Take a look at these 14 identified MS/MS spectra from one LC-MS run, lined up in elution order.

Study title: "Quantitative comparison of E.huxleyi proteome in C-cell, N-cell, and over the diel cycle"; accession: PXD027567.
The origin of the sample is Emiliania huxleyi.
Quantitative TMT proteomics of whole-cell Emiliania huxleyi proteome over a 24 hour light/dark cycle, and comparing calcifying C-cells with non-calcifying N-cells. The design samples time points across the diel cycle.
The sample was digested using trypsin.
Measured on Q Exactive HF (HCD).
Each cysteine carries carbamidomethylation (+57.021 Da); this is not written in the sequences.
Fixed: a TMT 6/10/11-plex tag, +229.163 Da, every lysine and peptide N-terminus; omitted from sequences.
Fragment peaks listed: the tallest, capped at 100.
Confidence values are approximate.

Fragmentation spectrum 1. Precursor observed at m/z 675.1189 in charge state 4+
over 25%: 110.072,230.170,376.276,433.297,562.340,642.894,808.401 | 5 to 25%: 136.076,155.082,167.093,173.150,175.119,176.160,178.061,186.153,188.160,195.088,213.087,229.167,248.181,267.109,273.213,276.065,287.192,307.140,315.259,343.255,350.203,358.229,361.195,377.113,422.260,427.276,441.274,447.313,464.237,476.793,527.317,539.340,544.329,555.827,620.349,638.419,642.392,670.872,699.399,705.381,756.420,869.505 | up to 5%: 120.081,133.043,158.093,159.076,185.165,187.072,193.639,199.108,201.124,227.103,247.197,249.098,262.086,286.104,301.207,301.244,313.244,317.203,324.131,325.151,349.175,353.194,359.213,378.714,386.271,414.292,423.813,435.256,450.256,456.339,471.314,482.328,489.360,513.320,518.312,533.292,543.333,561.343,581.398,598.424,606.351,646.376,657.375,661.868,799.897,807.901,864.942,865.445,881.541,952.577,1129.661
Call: RIVGPEATGETCDIVIGHEGK isolated at M+1
Match confidence: 99%
Runners-up: n/a
Modifications: only the fixed ones; Theoretical neutral mass: 2695.4369 Da; Intensity explained: 61%; Cleavages seen: 16 of 20
Fragment assignments: y(1) 376.276; y(2) 433.297; y(3) 562.340; y(4) 699.399; y(4)++ 350.203; y(5) 756.420; y(5)++ 378.714; y(6) 869.505; y(6)++ 435.256; b(1) 386.271; b(1)++ 193.639; b(3) 598.424; b(6) 881.541; b(6)++ 441.274; b(7) 952.577; b(7)++ 476.793; b(8)++ 527.317; b(9)++ 555.827; b(10)++ 620.349; b(11)++ 670.872; b(13)++ 808.401; b(14)++ 864.942; y(3)-H2O 544.329; b(2)-NH3 482.328; b(3)-NH3 581.398; b(4)-NH3 638.419; b(8)-H2O++ 518.312; b(11)-H2O++ 661.868; int(GP) 155.082; int(TG) 159.076; int(GH-CO) 167.093; int(GE) 187.072; int(GH) 195.088; int(PE-CO) 199.108; int(PE) 227.103; int(HE-H2O) 249.098; int(TC) 262.086; int(HE) 267.109; int(CD) 276.065; int(GHE) 324.131; int(TCD) 377.113; imm. H 110.072; imm. C(cam) 133.043; whole tag 230.170; b(14)++ isotope 865.445

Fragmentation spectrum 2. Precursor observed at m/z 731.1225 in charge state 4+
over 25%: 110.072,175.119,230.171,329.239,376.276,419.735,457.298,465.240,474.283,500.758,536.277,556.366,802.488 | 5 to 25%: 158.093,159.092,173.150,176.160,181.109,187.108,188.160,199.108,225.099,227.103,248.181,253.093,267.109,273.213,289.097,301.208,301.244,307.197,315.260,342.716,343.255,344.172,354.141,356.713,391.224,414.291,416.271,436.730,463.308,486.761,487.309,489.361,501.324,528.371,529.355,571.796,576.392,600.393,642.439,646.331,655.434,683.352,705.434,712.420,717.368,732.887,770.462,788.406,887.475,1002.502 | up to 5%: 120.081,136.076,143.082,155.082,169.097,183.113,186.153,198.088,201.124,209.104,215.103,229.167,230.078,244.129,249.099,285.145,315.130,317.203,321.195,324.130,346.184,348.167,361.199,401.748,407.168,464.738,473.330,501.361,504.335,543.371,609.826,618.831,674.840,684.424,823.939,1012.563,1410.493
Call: VQVVDNQSHEVVM[+15.9949]AHDVAAGDIWR isolated at M+1
Match confidence: 98%
Runners-up: n/a
Modifications: oxidation on M13; Theoretical neutral mass: 2919.4500 Da; Intensity explained: 42%; Cleavages seen: 17 of 23
Fragment assignments: y(1) 175.119; y(2) 361.199; y(3) 474.283; y(5) 646.331; y(6) 717.368; y(7) 788.406; y(8) 887.475; y(9) 1002.502; b(1) 329.239; b(2) 457.298; b(3) 556.366; b(4) 655.434; b(5) 770.462; b(7) 1012.563; b(9)++ 618.831; b(10)++ 683.352; b(11)++ 732.887; y(1)-NH3 158.093; y(2)-NH3 344.172; b(9)-H2O++ 609.826; b(10)-NH3++ 674.840; a(1) 301.244; a(3) 528.371; int(AAGD) 315.130; int(AHD) 324.130; int(SHE) 354.141; imm. H 110.072; imm. W 159.092; whole tag 230.171

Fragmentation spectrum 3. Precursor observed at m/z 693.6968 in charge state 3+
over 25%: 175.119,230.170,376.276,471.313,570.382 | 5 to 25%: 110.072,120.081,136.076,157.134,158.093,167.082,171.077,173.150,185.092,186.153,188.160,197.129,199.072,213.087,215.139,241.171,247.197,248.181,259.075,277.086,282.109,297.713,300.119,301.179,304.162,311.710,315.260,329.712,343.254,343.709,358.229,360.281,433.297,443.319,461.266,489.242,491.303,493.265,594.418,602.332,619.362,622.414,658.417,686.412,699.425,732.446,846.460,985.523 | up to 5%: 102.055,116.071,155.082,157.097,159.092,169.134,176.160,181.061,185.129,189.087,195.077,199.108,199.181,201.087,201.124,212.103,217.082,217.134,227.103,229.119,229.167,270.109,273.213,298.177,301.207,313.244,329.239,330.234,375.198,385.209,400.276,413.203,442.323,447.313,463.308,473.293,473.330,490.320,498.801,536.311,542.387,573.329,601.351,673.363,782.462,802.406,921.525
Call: QLVEM[+15.9949]LTSEEALNAER isolated at M+1
Match confidence: 99%
Runners-up: n/a
Modifications: oxidation on M5; Theoretical neutral mass: 2077.0564 Da; Intensity explained: 33%; Cleavages seen: 12 of 15; Protein match: EpsinR (EMIHUDRAFT_436167, R1ED50); Organism: Emiliania huxleyi
Fragment assignments: y(1) 175.119; y(2) 304.162; y(3) 375.198; y(4) 489.242; y(5) 602.332; y(6) 673.363; y(7) 802.406; b(1) 358.229; b(2) 471.313; b(3) 570.382; b(4) 699.425; b(5) 846.460; y(1)-NH3 158.093; b(5)-CH4SO 782.462; a(1) 330.234; a(2) 443.319; a(3) 542.387; imm. E 102.055; whole tag 230.170

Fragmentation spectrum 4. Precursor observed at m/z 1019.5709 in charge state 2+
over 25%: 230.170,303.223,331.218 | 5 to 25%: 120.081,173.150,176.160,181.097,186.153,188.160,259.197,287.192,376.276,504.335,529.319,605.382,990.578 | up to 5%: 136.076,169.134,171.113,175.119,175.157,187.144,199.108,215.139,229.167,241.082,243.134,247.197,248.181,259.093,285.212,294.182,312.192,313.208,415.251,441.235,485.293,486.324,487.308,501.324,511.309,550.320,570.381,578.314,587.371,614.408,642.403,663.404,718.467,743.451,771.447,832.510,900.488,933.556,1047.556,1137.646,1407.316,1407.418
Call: TPTLEEFGTNLTQK isolated at M+1
Match confidence: 99%
Runners-up: n/a
Modifications: only the fixed ones; Theoretical neutral mass: 2036.1196 Da; Intensity explained: 66%; Cleavages seen: 12 of 13
Fragment assignments: y(1) 376.276; y(2) 504.335; y(3) 605.382; y(4) 718.467; y(5) 832.510; y(6) 933.556; y(7) 990.578; y(8) 1137.646; b(1) 331.218; b(3) 529.319; b(4) 642.403; b(5) 771.447; b(6) 900.488; b(7) 1047.556; y(2)-H2O 486.324; y(2)-NH3 487.308; y(3)-H2O 587.371; b(3)-H2O 511.309; a(1) 303.223; a(3) 501.324; a(4) 614.408; a(5) 743.451; int(PTL-H2O) 294.182; int(PTL) 312.192; int(PTLE) 441.235; imm. F 120.081; whole tag 230.170

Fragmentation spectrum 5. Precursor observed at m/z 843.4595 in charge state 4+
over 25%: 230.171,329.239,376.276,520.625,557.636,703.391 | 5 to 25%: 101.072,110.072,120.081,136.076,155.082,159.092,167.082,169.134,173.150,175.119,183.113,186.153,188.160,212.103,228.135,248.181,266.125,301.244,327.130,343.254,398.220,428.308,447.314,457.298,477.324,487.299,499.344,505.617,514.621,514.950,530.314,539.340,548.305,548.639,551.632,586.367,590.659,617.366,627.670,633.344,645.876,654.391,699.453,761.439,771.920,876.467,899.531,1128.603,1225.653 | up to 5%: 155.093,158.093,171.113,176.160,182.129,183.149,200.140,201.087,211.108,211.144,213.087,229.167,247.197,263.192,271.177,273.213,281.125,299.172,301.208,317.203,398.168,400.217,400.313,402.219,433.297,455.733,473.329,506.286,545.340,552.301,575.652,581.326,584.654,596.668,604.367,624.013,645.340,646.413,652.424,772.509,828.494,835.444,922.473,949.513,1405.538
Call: VVAFDDKGDHQVQVFPGGDAELVAQLR isolated at M+2
Match confidence: 99%
Runners-up: n/a
Modifications: only the fixed ones; Theoretical neutral mass: 3367.7930 Da; Intensity explained: 60%; Cleavages seen: 21 of 26
Fragment assignments: y(1) 175.119; y(4) 487.299; y(5) 586.367; y(6) 699.453; y(7) 828.494; y(8) 899.531; y(11) 1128.603; y(12) 1225.653; b(1) 329.239; b(2) 428.308; b(3) 499.344; b(4) 646.413; b(5) 761.439; b(6) 876.467; b(7)++ 617.366; b(8)++ 645.876; b(9)++ 703.391; b(10)++ 771.920; b(10)+++ 514.950; b(11)+++ 557.636; b(12)+++ 590.659; b(13)++ 949.513; b(13)+++ 633.344; y(1)-NH3 158.093; y(2)-NH3 271.177; a(1) 301.244; a(2) 400.313; int(PG) 155.082; int(VA) 171.113; int(QV-CO) 200.140; int(AE) 201.087; int(PGG) 212.103; int(QV) 228.135; int(HQ) 266.125; int(VAQ) 299.172; int(PGGD) 327.130; int(PGGDA) 398.168; int(DKG) 530.314; int(DDKG) 645.340; imm. Q 101.072; imm. H 110.072; imm. F 120.081; whole tag 230.171

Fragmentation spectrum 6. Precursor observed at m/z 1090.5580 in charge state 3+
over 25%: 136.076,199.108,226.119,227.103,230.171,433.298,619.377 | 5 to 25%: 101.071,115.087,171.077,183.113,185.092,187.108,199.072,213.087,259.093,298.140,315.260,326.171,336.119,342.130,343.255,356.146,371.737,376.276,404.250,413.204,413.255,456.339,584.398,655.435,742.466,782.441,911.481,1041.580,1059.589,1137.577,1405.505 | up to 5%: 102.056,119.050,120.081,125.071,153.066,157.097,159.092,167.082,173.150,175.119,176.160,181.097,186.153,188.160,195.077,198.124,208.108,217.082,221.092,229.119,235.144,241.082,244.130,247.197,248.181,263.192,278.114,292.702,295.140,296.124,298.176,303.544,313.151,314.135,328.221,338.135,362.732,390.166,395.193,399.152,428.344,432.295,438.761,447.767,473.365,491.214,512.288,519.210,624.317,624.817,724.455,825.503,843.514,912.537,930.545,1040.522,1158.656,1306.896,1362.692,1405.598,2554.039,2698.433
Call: LLQASTSEVYGDPEVSPQPEEYWGK isolated at M+2
Match confidence: 99%
Runners-up: n/a
Modifications: only the fixed ones; Theoretical neutral mass: 3266.6389 Da; Intensity explained: 53%; Cleavages seen: 17 of 24
Fragment assignments: y(1) 376.276; y(2) 433.298; y(3) 619.377; y(4) 782.441; y(5) 911.481; y(6) 1040.522; y(7) 1137.577; y(9) 1362.692; b(1) 343.255; b(2) 456.339; b(3) 584.398; b(4) 655.435; b(5) 742.466; b(6) 843.514; b(7) 930.545; b(8) 1059.589; b(9) 1158.656; y(8)-H2O++ 624.317; b(5)-H2O 724.455; b(6)-H2O 825.503; b(7)-H2O 912.537; b(8)-H2O 1041.580; a(1) 315.260; a(2) 428.344; int(SPQ-H2O) 295.140; int(SPQ) 313.151; int(PEV) 326.171; int(YGD) 336.119; int(PEE-H2O) 338.135; int(DPE) 342.130; int(PEE) 356.146; int(GDPE) 399.152; int(PEVS) 413.204; int(PEEY) 519.210; imm. Q 101.071; imm. E 102.056; imm. Y 136.076; imm. W 159.092; whole tag 230.171; y(8)-H2O++ isotope 624.817

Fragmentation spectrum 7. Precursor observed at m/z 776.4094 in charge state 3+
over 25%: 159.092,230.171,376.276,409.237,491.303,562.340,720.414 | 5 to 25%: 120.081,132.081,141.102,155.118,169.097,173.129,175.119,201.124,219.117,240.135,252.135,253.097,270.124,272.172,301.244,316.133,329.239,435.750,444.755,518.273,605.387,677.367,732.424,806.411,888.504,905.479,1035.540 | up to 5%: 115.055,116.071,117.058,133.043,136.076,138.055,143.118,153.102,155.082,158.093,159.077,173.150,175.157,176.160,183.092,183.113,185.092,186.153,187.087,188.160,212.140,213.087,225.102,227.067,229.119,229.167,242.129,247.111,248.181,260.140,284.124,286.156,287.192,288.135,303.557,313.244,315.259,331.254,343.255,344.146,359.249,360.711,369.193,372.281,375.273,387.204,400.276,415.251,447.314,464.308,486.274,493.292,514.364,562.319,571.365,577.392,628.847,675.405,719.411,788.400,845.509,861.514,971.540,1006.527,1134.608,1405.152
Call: VYLDPAM[+15.9949]VWTVEDADK isolated at M+1
Match confidence: 99%
Runners-up: n/a
Modifications: oxidation on M7; Theoretical neutral mass: 2325.1968 Da; Intensity explained: 71%; Cleavages seen: 13 of 15
Fragment assignments: y(1) 376.276; y(2) 491.303; y(3) 562.340; y(4) 677.367; y(5) 806.411; y(6) 905.479; y(7) 1006.527; b(1) 329.239; b(3) 605.387; b(4) 720.414; b(6) 888.504; b(7) 1035.540; b(8) 1134.608; y(1)-NH3 359.249; y(5)-H2O 788.400; b(7)-CH4SO 971.540; a(1) 301.244; a(2) 464.308; a(3) 577.392; int(PA-CO) 141.102; int(PA) 169.097; int(TV-CO) 173.129; int(TV-H2O) 183.113; int(DP-CO) 185.092; int(TV) 201.124; int(DP) 213.087; int(M[+15.9949]V-CO) 219.117; int(LD) 229.119; int(M[+15.9949]V) 247.111; int(WT-CO) 260.140; int(WT-H2O) 270.124; int(DPA) 284.124; int(VW) 286.156; int(WT) 288.135; int(PAM[+15.9949]) 316.133; int(VED) 344.146; int(VWT-H2O) 369.193; int(VWT) 387.204; int(VWTV) 486.274; imm. Y 136.076; imm. W 159.092; whole tag 230.171

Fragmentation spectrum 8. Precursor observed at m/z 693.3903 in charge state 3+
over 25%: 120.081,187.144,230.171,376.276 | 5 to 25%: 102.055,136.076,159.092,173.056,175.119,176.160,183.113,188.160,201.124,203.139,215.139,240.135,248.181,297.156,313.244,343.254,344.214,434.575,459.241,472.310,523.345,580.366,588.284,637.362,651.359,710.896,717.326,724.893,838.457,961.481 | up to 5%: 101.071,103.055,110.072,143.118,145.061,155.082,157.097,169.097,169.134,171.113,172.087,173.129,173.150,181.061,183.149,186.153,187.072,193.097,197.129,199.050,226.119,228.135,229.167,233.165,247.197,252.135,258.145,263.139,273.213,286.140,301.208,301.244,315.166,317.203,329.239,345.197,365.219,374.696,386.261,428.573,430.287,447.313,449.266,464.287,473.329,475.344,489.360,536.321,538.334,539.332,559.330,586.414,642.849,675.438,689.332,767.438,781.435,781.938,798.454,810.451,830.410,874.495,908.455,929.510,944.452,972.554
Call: NDEELNKFLGGVTIA
Match confidence: 99%
Runners-up: n/a
Modifications: only the fixed ones; Theoretical neutral mass: 2077.1461 Da; Intensity explained: 41%; Cleavages seen: 11 of 14; Termini: one end was not made by the enzyme
Fragment assignments: y(2) 203.139; b(1) 344.214; b(2) 459.241; b(3) 588.284; b(4) 717.326; b(5) 830.410; b(6) 944.452; b(7)++ 651.359; b(8)++ 724.893; b(9)++ 781.435; b(11)++ 838.457; b(7)-NH3++ 642.849; b(13)-H2O++ 929.510; a(4) 689.332; int(LGG) 228.135; int(GVT-H2O) 240.135; int(GVT) 258.145; int(GGVT) 315.166; int(KFLG) 675.438; imm. E 102.055; imm. F 120.081; whole tag 230.171; b(9)++ isotope 781.938

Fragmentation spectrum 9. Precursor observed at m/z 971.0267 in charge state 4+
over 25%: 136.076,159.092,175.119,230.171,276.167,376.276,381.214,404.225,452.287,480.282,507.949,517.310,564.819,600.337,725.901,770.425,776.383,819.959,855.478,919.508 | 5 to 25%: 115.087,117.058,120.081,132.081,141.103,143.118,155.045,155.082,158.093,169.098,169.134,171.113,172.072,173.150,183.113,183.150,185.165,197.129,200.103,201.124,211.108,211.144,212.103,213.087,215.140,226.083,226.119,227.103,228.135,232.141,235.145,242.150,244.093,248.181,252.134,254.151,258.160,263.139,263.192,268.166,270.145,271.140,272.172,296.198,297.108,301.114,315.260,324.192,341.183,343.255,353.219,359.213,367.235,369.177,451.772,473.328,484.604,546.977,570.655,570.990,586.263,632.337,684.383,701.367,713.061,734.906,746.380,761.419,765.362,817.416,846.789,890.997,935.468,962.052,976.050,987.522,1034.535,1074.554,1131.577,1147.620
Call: EGEKPEAPATAVAAGLWVGNELVGSGLANDLQTR isolated at M+2
Match confidence: 98%
Runners-up: n/a
Modifications: only the fixed ones; Theoretical neutral mass: 3878.0580 Da; Intensity explained: 55%; Cleavages seen: 22 of 33; Protein match: W2 domain-containing protein (EMIHUDRAFT_199661, R1G675); Organism: Emiliania huxleyi
Fragment assignments: y(1) 175.119; y(2) 276.167; y(3) 404.225; y(4) 517.310; y(5) 632.337; y(6) 746.380; y(7) 817.416; y(9) 987.522; y(10) 1074.554; y(11) 1131.577; b(1) 359.213; b(4)++ 451.772; b(6)++ 564.819; b(7)++ 600.337; b(9)++ 684.383; b(10)++ 734.906; b(11)++ 770.425; b(12)++ 819.959; b(13)++ 855.478; b(14)++ 890.997; b(15)++ 919.508; b(16)++ 976.050; y(1)-NH3 158.093; b(10)-H2O++ 725.901; b(11)-H2O++ 761.419; int(AP-CO) 141.103; int(AV-CO) 143.118; int(AP) 169.098; int(AV) 171.113; int(GN) 172.072; int(AAG) 200.103; int(NE-H2O) 226.083; int(PE) 227.103; int(LQ) 242.150; int(NE) 244.093; int(PAT-H2O) 252.134; int(PAT) 270.145; int(VGN) 271.140; int(GNE) 301.114; int(APAT) 341.183; int(EAPA) 369.177; imm. W 159.092; whole tag 230.171

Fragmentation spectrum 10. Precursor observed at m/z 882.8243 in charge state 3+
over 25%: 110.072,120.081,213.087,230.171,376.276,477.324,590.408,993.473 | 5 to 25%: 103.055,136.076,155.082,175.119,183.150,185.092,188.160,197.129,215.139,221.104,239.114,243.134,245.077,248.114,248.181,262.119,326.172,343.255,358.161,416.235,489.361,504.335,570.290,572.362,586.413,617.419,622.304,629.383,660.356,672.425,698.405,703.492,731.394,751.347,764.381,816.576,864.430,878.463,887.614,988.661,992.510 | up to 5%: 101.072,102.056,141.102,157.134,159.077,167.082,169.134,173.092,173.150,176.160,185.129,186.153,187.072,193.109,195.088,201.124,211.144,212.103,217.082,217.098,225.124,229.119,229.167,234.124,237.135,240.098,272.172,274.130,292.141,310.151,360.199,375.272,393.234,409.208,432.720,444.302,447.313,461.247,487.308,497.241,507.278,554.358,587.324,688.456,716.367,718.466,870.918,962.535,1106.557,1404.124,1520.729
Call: YNDELELEDAVHTALLTLK isolated at M+1
Match confidence: 99%
Runners-up: n/a
Modifications: only the fixed ones; Theoretical neutral mass: 2644.4365 Da; Intensity explained: 44%; Cleavages seen: 15 of 18; Protein match: Proteasome alpha-type subunits domain-containing protein (EMIHUDRAFT_462164, R1G171); Organism: Emiliania huxleyi
Fragment assignments: y(1) 376.276; y(2) 489.361; y(3) 590.408; y(4) 703.492; y(5) 816.576; y(6) 887.614; y(7) 988.661; b(1) 393.234; b(2) 507.278; b(3) 622.304; b(4) 751.347; b(5) 864.430; b(6) 993.473; b(7) 1106.557; b(11) 1520.729; y(8)-H2O++ 554.358; b(13)-H2O++ 870.918; int(HTA-H2O) 292.141; int(HTA) 310.151; int(DEL) 358.161; imm. E 102.056; imm. H 110.072; imm. Y 136.076; whole tag 230.171

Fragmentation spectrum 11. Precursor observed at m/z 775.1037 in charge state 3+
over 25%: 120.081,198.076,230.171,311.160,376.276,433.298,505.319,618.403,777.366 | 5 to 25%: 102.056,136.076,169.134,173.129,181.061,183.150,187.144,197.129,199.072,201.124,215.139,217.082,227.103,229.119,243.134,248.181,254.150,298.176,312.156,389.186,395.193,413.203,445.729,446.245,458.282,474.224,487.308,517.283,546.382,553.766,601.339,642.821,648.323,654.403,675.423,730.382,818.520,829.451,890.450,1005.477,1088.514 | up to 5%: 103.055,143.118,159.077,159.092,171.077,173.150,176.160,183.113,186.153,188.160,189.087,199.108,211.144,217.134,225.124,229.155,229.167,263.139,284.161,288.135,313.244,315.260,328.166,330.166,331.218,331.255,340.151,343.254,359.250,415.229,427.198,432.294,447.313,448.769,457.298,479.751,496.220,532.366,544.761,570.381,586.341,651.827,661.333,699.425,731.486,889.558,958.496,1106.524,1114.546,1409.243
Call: TDAMEIDTLTIASILEK isolated at M+1
Match confidence: 99%
Runners-up: n/a
Modifications: only the fixed ones; Theoretical neutral mass: 2321.2806 Da; Intensity explained: 44%; Cleavages seen: 14 of 16; Protein match: ATP synthase subunit d, mitochondrial (EHUX00137_LOCUS23040, A0A7S3SNA4); Organism: Emiliania huxleyi
Fragment assignments: y(1) 376.276; y(2) 505.319; y(3) 618.403; y(4) 731.486; y(5) 818.520; y(6) 889.558; b(1) 331.218; b(2) 446.245; b(3) 517.283; b(4) 648.323; b(5) 777.366; b(6) 890.450; b(7) 1005.477; b(8) 1106.524; y(1)-NH3 359.250; y(2)-H2O 487.308; b(8)-H2O 1088.514; int(IDT-H2O) 312.156; int(IDT) 330.166; imm. E 102.056; whole tag 230.171

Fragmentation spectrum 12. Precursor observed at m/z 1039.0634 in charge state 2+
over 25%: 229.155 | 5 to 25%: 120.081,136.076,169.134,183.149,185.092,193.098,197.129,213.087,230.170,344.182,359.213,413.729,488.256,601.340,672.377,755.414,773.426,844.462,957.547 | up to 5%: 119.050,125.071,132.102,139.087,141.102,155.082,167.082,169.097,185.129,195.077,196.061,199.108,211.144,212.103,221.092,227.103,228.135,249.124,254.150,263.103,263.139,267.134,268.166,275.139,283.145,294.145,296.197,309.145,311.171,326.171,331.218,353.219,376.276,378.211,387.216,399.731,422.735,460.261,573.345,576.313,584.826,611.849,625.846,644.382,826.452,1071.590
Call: EELATALNPVVGYFDPL
Match confidence: 99%
Runners-up: n/a
Modifications: only the fixed ones; Theoretical neutral mass: 2076.0982 Da; Intensity explained: 82%; Cleavages seen: 11 of 16; Termini: one end was not made by the enzyme
Fragment assignments: y(1) 132.102; y(2) 229.155; y(3) 344.182; b(1) 359.213; b(2) 488.256; b(3) 601.340; b(4) 672.377; b(5) 773.426; b(6) 844.462; b(7) 957.547; b(8) 1071.590; y(2)-H2O 211.144; y(3)-H2O 326.171; b(5)-H2O 755.414; b(6)-H2O 826.452; a(1) 331.218; a(2) 460.261; a(3) 573.345; a(4) 644.382; int(PV-CO) 169.134; int(DP-CO) 185.092; int(LA) 185.129; int(GY-CO) 193.098; int(PV) 197.129; int(NP) 212.103; int(DP) 213.087; int(GY) 221.092; int(LN) 228.135; int(FD) 263.103; int(PVV) 296.197; int(NPV) 311.171; int(PVVG) 353.219; imm. F 120.081; imm. Y 136.076; whole tag 230.170

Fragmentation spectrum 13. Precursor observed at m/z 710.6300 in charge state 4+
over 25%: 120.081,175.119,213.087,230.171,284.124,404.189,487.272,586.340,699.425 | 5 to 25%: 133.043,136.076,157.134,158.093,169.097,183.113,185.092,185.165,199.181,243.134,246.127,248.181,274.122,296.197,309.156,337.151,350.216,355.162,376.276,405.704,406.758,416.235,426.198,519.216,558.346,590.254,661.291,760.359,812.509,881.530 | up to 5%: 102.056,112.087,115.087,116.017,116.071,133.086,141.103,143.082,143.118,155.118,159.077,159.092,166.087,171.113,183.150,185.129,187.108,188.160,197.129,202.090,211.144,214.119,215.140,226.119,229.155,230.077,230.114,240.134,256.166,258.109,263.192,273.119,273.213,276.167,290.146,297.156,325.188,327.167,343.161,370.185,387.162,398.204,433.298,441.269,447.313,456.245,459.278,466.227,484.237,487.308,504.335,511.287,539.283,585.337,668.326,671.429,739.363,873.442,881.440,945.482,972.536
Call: ADAVILCLPDAAAIEAAALVAADNDR isolated at M+1
Match confidence: 99%
Runners-up: n/a
Modifications: only the fixed ones; Theoretical neutral mass: 2837.4796 Da; Intensity explained: 71%; Cleavages seen: 14 of 25
Fragment assignments: y(1) 175.119; y(2) 290.146; y(3) 404.189; y(4) 519.216; y(5) 590.254; y(6) 661.291; y(7) 760.359; y(8) 873.442; b(2) 416.235; b(3) 487.272; b(4) 586.340; b(5) 699.425; b(6) 812.509; b(7) 972.536; y(1)-NH3 158.093; y(2)-NH3 273.119; y(3)-NH3 387.162; a(1) 273.213; a(3) 459.278; a(4) 558.346; a(5) 671.429; int(AA-CO) 115.087; int(AA) 143.082; int(AV-CO) 143.118; int(AI-CO) 157.134; int(AV) 171.113; int(LP-CO) 183.150; int(PD-CO) 185.092; int(AI) 185.129; int(LP) 211.144; int(PD) 213.087; int(AAA) 214.119; int(IE-CO) 215.140; int(DN) 230.077; int(IE) 243.134; int(LC-CO) 246.127; int(AAI) 256.166; int(DAA) 258.109; int(LC) 274.122; int(PDA) 284.124; int(EAAA) 343.161; int(PDAA) 355.162; int(PDAAA) 426.198; int(PDAAAI) 539.283; imm. E 102.056; imm. R-NH3 112.087; imm. C(cam) 133.043; whole tag 230.171

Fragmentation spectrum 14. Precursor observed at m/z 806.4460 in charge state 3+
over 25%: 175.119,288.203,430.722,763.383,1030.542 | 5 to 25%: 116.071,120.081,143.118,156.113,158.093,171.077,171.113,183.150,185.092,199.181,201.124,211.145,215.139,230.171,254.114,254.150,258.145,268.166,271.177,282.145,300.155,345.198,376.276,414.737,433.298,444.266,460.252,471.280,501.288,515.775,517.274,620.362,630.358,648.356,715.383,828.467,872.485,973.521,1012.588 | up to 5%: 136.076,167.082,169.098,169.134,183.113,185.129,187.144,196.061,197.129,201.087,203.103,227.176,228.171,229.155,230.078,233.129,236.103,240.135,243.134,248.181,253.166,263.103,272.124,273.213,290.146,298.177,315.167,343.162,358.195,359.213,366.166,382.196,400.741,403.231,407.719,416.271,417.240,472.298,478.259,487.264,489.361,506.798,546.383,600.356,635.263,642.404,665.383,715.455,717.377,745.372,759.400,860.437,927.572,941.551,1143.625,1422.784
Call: DVGFDPLGISTTIIELGGDLR
Match confidence: 99%
Runners-up: n/a
Modifications: only the fixed ones; Theoretical neutral mass: 2416.3052 Da; Intensity explained: 64%; Cleavages seen: 17 of 20; Termini: one end was not made by the enzyme
Fragment assignments: y(1) 175.119; y(2) 288.203; y(3) 403.231; y(4) 460.252; y(5) 517.274; y(6) 630.358; y(7) 759.400; y(8) 872.485; b(1) 345.198; b(2) 444.266; b(3) 501.288; b(4) 648.356; b(5) 763.383; b(6) 860.437; b(7) 973.521; b(8) 1030.542; b(9) 1143.625; y(1)-NH3 158.093; y(2)-NH3 271.177; b(5)-H2O 745.372; a(2) 416.271; a(4) 620.362; int(LG-CO) 143.118; int(LG) 171.113; int(IS-H2O) 183.113; int(PL-CO) 183.150; int(TT-H2O) 185.092; int(TI-CO) 187.144; int(TI-H2O) 197.129; int(II-CO) 199.181; int(IS) 201.124; int(TT) 203.103; int(PL) 211.145; int(TI) 215.139; int(II) 227.176; int(GGD) 230.078; int(GIS-H2O) 240.135; int(IE) 243.134; int(GIS) 258.145; int(FD) 263.103; int(PLG) 268.166; int(ELG-H2O) 282.145; int(ELG) 300.155; int(LGGD) 343.162; imm. F 120.081; whole tag 230.171